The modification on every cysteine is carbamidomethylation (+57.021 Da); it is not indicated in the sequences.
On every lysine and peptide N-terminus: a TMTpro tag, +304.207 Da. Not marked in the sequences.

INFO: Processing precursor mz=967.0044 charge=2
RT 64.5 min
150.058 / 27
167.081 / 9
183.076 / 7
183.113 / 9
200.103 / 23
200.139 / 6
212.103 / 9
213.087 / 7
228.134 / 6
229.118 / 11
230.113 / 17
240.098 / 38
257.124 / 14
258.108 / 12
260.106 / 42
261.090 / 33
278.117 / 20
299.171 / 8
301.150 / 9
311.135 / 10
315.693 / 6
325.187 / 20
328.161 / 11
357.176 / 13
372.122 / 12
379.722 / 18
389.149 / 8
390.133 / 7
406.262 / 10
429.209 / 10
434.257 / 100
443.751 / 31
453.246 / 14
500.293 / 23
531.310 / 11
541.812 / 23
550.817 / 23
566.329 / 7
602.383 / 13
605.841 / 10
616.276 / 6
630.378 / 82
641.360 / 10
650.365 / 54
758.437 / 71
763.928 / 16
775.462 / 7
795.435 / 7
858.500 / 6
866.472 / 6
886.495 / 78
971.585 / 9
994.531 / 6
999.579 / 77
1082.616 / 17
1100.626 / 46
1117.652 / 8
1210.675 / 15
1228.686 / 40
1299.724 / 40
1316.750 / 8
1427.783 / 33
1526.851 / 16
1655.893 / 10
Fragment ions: 150.058 = y1 +M | 278.117 = y2 +Q | 434.257 = b1 +E | 531.310 = b2 +P | 630.378 = b3 +V | 758.437 = b4 +Q | 886.495 = b5 +Q | 999.579 = b6 +L | 1100.626 = b7 +T | 1228.686 = b8 +Q | 1299.724 = b9 +A | 1427.783 = b10 +Q | 1526.851 = b11 +V | 1655.893 = b12 +E | 260.106 = y2-H2O | 261.090 = y2-NH3 | 389.149 = y3-H2O | 390.133 = y3-NH3 | 616.276 = y5-H2O | 1082.616 = b7-H2O | 1210.675 = b8-H2O | 406.262 = a1 | 602.383 = a3 | 858.500 = a5 | 971.585 = a6 | 200.103 = internal QA | 200.139 = internal VQ-CO | 212.103 = internal TQ-H2O | 228.134 = internal VQ | 229.118 = internal VE | 230.113 = internal TQ | 240.098 = internal EQ-H2O | 257.124 = internal QQ | 258.108 = internal EQ | 299.171 = internal AQV | 301.150 = internal TQA | 325.187 = internal PVQ | 328.161 = internal QAQ | 357.176 = internal QVE | 429.209 = internal TQAQ | 453.246 = internal PVQQ | 566.329 = internal PVQQL
Possible sequences:
* EPVQQLTQAQVEQM [99%]
Molecular formula: C76[13C]7H138N20[15N]2O28S | Calculated mass: 1931.9947 Da | Precursor mass error: -0.2 ppm | Cleavages seen: 13 of 13 | Source protein: Spermidine synthase (Srm, Q64674) | Position in protein: 261-274 | Species: Mus musculus | Cleavage: one end was not made by the enzyme

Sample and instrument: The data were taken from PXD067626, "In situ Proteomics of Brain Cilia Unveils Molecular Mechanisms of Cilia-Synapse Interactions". The sample derives from Mus musculus. Sample details: extract: streptavidin-enriched biotinylated proteins; fraction: fraction 3. Proteins were cut into peptides with trypsin. Peptide fragmentation: HCD.